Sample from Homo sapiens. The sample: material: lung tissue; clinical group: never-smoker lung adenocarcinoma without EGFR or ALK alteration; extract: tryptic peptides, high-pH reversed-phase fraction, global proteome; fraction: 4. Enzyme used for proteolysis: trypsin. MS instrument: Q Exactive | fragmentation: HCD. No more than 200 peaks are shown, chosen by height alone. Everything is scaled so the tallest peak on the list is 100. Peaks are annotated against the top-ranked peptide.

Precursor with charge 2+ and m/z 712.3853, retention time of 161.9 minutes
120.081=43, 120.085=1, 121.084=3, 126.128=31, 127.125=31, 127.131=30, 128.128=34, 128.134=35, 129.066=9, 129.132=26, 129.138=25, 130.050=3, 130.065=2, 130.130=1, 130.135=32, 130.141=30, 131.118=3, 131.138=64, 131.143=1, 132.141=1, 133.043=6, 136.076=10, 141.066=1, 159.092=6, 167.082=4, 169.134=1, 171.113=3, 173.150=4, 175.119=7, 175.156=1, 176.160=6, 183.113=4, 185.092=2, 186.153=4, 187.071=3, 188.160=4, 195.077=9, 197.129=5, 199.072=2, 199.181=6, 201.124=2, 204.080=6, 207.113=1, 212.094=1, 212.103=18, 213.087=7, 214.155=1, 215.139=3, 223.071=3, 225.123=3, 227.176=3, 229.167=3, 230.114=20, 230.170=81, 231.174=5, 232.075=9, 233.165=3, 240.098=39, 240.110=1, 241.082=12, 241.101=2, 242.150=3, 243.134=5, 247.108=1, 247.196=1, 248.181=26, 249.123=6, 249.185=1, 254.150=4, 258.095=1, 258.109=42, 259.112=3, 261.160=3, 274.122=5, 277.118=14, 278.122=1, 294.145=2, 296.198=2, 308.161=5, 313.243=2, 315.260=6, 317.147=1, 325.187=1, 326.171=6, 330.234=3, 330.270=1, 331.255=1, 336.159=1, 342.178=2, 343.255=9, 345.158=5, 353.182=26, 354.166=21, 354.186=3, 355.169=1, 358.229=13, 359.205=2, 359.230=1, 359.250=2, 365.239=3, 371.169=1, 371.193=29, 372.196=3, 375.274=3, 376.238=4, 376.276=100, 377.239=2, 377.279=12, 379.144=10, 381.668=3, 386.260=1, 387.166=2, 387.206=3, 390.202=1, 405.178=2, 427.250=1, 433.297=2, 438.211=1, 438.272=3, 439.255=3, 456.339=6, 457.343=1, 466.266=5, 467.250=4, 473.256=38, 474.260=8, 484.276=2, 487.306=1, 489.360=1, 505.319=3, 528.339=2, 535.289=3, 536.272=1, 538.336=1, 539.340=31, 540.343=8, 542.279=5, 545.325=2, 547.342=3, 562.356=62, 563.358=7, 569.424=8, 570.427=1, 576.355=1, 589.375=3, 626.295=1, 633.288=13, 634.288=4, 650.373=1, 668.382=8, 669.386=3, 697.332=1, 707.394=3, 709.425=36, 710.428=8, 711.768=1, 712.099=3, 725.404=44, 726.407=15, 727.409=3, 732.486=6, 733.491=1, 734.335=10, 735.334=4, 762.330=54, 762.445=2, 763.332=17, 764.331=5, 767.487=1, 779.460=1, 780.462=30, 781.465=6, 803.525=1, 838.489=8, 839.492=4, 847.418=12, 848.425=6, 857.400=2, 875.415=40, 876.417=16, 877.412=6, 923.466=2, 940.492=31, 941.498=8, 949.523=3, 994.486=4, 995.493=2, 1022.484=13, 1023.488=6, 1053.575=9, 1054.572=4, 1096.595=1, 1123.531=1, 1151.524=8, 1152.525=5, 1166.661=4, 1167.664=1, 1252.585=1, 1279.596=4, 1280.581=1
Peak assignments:
- 376.276: y1 +K(tmt)
- 562.356: y2 +W
- 709.425: y3 +F
- 780.462: y4 +A
- 940.492: y5 +C(cam)
- 1053.575: y6 +L
- 1166.661: y7 +L
- 258.109: b2 +QE
- 371.193: b3 +L
- 484.276: b4 +L
- 359.250: y1-17
- 545.325: y2-17
- 762.445: y4-18
- 923.466: y5-17
- 240.098: b2-18
- 241.082: b2-17
- 353.182: b3-18
- 354.166: b3-17
- 466.266: b4-18
- 467.250: b4-17
- 626.295: b5-18
- 697.332: b6-18
- 230.114: a2
- 199.181: int LL-28
- 204.080: int C(cam)A-28
- 215.139: int EL-28
- 225.123: int EL-18
- 227.176: int LL
- 232.075: int C(cam)A
- 243.134: int EL
- 274.122: int LC(cam)
- 345.158: int LC(cam)A
- 379.144: int C(cam)AF
- 387.206: int LLC(cam)
- 120.081: F immonium
- 133.043: C(cam) immonium
- 159.092: W immonium
- 230.170: intact tag
- 126.128: reporter
- 127.125: reporter
- 127.131: reporter
- 128.128: reporter
- 128.134: reporter
- 129.132: reporter
- 129.138: reporter
- 130.130: reporter
- 130.135: reporter
- 130.141: reporter
- 131.138: reporter
- 131.143: reporter
- 121.084: F immonium+i
- 132.141: reporter+i
- 231.174: intact tag+i
- 241.101: b2-18+i
- 259.112: b2+i
- 354.186: b3-18+i
- 355.169: b3-17+i
- 372.196: b3+i
- 377.279: y1+i
- 563.358: y2+i
- 710.428: y3+i
- 781.465: y4+i
- 941.498: y5+i
- 1054.572: y6+i
- 1167.664: y7+i
Interpretation: QELLC(cam)AFWK(tmt) (very high)
Molecular formula: C64[13C]4H103N14[15N]O16S
Error: +2.0 ppm
Intensity explained: 59%
Protein: Adhesion G protein-coupled receptor E5 (ADGRE5, P48960)
Residues: 491-499